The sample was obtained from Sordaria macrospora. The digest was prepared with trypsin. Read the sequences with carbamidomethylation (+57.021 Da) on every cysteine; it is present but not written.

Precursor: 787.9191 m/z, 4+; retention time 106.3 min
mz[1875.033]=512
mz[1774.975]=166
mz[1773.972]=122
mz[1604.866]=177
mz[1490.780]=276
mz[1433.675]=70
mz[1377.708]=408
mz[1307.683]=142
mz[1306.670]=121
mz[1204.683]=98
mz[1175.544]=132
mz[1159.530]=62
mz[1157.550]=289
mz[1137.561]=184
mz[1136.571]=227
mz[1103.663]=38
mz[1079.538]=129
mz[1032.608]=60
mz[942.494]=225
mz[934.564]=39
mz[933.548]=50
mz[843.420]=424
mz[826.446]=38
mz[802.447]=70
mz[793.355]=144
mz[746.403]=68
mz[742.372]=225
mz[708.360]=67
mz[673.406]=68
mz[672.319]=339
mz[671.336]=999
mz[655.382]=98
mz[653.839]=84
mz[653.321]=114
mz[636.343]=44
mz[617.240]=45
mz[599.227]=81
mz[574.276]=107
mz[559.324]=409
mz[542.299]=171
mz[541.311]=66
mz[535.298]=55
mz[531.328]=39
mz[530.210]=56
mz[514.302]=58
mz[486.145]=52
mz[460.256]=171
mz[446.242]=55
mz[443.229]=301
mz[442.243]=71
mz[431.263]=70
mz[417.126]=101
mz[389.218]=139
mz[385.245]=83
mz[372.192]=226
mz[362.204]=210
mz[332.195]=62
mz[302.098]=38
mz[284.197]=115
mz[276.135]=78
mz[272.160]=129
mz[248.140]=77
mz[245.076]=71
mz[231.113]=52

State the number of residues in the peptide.
Length: 31 residues.

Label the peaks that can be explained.
362.204 [y3]; 574.276 [y5]; 671.336 [y6]; 742.372 [y7]; 843.420 [y8]; 942.494 [y9]; 1079.538 [y10]; 1136.571 [y11]; 1306.670 [y13]; 653.839 [y13++]; 1377.708 [y14]; 1490.780 [y15]; 802.447 [y16++]; 535.298 [y16+++]; 1773.972 [y18]; 1875.033 [y19]; 276.135 [b2]; 389.218 [b3]; 460.256 [b4]; 559.324 [b5]; 1175.544 [b11]; 653.321 [y6-H2O]; 372.192 [b3-NH3]; 442.243 [b4-H2O]; 443.229 [b4-NH3]; 541.311 [b5-H2O]; 542.299 [b5-NH3]; 655.382 [b6-NH3]; 826.446 [b8-H2O]; 1157.550 [b11-H2O]; 248.140 [a2]; 531.328 [a5]; 245.076 [int DE]; 272.160 [int TGL]; 284.197 [int LAV]; 302.098 [int GDE]; 332.195 [int FLA]; 385.245 [int TGLL]; 417.126 [int GDED]; 431.263 [int FLAV]; 1307.683 [y13 iso1]; 1774.975 [y18 iso1]

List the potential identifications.
1. QFLAVIGDEDSVTGLLLAGIGHVTAPPDSQK, probability 99%

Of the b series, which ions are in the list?
b2, b3, b4, b5 and b11.